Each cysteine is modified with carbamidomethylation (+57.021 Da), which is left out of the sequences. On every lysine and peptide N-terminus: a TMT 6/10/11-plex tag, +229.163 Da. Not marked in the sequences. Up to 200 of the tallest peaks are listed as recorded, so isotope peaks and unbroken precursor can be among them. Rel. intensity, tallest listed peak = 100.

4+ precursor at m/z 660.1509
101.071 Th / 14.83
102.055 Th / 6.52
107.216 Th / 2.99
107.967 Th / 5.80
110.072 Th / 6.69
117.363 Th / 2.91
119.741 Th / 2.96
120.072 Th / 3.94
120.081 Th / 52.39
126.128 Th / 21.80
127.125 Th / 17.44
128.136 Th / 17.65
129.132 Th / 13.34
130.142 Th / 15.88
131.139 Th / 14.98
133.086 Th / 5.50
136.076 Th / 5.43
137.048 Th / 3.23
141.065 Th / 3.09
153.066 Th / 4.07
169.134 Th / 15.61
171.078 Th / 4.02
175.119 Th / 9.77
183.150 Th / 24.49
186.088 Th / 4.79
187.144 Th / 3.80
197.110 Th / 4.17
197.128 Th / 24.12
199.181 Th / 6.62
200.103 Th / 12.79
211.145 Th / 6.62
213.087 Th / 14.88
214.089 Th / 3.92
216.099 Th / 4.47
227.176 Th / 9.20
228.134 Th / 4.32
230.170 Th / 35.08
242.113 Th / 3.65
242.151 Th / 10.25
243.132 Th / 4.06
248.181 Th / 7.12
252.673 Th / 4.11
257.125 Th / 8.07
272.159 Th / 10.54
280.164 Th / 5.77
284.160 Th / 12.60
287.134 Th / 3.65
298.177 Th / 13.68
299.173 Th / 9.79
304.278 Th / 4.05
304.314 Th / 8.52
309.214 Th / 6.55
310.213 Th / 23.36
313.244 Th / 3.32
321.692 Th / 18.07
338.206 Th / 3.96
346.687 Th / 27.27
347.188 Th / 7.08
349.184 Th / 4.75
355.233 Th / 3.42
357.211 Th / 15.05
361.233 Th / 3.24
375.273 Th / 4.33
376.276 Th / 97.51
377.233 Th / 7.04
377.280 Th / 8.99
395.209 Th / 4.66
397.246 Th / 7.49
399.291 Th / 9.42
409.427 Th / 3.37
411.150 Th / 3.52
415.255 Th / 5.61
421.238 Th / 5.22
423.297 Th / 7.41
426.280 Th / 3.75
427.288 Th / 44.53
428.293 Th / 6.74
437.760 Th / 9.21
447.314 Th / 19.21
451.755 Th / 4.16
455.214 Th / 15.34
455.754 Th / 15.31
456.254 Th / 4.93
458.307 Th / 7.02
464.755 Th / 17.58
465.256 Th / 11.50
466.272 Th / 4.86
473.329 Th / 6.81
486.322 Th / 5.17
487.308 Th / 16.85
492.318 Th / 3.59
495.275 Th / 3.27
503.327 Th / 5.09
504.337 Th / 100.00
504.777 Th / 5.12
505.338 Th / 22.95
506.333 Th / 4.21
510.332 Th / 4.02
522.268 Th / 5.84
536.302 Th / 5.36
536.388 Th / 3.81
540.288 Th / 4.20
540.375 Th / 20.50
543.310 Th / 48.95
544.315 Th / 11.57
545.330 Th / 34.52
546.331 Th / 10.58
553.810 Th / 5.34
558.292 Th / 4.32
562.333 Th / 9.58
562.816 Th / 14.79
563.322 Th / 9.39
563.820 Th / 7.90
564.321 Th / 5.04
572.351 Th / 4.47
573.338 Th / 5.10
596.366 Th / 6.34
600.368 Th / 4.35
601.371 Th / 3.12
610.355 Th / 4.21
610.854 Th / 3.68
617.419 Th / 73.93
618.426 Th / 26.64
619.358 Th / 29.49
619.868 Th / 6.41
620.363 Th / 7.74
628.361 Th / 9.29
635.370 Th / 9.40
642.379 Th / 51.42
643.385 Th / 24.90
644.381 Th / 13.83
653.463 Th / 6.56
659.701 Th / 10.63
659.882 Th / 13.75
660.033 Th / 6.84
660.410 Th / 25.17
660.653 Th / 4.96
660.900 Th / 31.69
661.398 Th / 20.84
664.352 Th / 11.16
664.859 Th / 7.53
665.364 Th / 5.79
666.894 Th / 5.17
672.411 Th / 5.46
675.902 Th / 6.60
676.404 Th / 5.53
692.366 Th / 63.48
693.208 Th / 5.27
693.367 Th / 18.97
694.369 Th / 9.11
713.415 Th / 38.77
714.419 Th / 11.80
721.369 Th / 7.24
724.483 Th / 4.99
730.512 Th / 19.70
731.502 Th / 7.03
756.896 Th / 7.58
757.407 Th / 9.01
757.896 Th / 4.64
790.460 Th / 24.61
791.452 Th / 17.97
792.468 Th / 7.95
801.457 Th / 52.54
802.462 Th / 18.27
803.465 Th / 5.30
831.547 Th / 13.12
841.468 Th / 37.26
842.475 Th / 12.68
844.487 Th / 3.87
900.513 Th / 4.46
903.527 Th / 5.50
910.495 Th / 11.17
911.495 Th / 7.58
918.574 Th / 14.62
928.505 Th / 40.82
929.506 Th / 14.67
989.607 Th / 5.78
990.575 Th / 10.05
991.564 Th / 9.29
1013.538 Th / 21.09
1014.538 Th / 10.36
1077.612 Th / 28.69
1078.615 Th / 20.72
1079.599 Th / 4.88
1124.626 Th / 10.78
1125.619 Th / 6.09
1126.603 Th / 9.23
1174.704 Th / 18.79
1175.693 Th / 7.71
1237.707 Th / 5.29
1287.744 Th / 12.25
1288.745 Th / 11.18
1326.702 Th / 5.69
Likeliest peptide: NAQVAQSPVLLLGGAASTLLQK (confidence 99%)
PTMs: only the fixed ones; Calculated monoisotopic mass: 2636.5631 Da; Precursor error: +4.3 ppm; Protein match: 2-hydroxyacyl-CoA lyase 2 (Ilvbl, A6K931); Species: Rattus norvegicus; Order not fixed by the main ion series: N1-A2, P8-V9, G13-A15
Assigned peaks: 376.276 y1; 504.337 y2; 252.673 y2++; 617.419 y3; 309.214 y3++; 730.512 y4; 831.547 y5; 918.574 y6; 989.607 y7; 1174.704 y10; 415.255 b2; 543.310 b3; 642.379 b4; 713.415 b5; 841.468 b6; 928.505 b7; 1124.626 b9; 1237.707 b10; 486.322 y2-H2O; 487.308 y2-NH3; 397.246 b2-H2O; 910.495 b7-H2O; 900.513 a7; 186.088 int. GGA; 200.103 int. GAA; 228.134 int. LGG; 257.125 int. GGAA; 284.160 int. SPV; 287.134 int. AQS; 299.173 int. AQV; 310.213 int. PVL; 355.233 int. LLQ; 423.297 int. PVLL; 101.071 imm Q; 230.170 intact tag; 126.128 tag reporter; 127.125 tag reporter; 128.136 tag reporter; 129.132 tag reporter; 130.142 tag reporter; 131.139 tag reporter; 377.280 y1 iso1; 505.338 y2 iso1; 544.315 b3 iso1; 618.426 y3 iso1; 643.385 b4 iso1; 714.419 b5 iso1; 842.475 b6 iso1; 911.495 b7-H2O iso1; 929.506 b7 iso1

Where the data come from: The biological material was derived from Rattus norvegicus. The protease here was trypsin. Setup: Q Exactive HF, HCD.